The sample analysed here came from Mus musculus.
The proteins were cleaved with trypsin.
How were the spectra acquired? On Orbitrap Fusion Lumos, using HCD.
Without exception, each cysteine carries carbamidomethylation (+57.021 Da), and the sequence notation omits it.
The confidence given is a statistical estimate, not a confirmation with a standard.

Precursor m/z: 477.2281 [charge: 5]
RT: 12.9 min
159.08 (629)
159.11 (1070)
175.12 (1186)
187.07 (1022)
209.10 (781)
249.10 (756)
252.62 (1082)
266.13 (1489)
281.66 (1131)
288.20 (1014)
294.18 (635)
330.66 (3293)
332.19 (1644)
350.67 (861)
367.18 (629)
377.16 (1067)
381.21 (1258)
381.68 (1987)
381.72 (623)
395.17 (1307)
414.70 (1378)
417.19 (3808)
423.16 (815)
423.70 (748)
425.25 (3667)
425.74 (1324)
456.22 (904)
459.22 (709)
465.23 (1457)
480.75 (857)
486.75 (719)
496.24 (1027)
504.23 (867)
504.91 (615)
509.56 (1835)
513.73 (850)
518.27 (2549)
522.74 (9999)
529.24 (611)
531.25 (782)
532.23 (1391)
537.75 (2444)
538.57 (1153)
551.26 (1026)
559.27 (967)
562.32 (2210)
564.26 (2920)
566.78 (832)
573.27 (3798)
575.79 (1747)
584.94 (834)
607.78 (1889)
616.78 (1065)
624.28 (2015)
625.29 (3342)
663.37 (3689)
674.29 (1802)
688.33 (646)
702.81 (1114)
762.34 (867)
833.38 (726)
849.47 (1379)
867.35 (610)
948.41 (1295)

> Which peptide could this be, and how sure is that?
{"ERREEQTDTSDGESVTHHIR": "99%"}

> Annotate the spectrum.
175.12 is y1, 288.20 is y2, 562.32 is y4, 281.66 is y4^2, 663.37 is y5, 332.19 is y5^2, 381.72 is y6^2, 849.47 is y7, 518.27 is y9^2, 575.79 is y10^2, 350.67 is b5^2, 414.70 is b6^2, 465.23 is b7^2, 522.74 is b8^2, 573.27 is b9^2, 616.78 is b10^2, 674.29 is b11^2, 702.81 is b12^2, 480.75 is y8-H2O^2, 566.78 is y10-H2O^2, 833.38 is y15-NH3^2, 456.22 is b7-H2O^2, 513.73 is b8-H2O^2, 564.26 is b9-H2O^2, 607.78 is b10-H2O^2, 159.08 is GE-CO internal, 187.07 is GE internal
Likely also present: HQEHKGEIDAHEDSFK, 4+, precursor 477.47. Ions: 266.13 is b2, 294.18 is y2, 381.21 is y3, 395.17 is b3, 496.24 is y4, 532.23 is b4, 625.29 is y5, 762.34 is y6, 948.41 is y8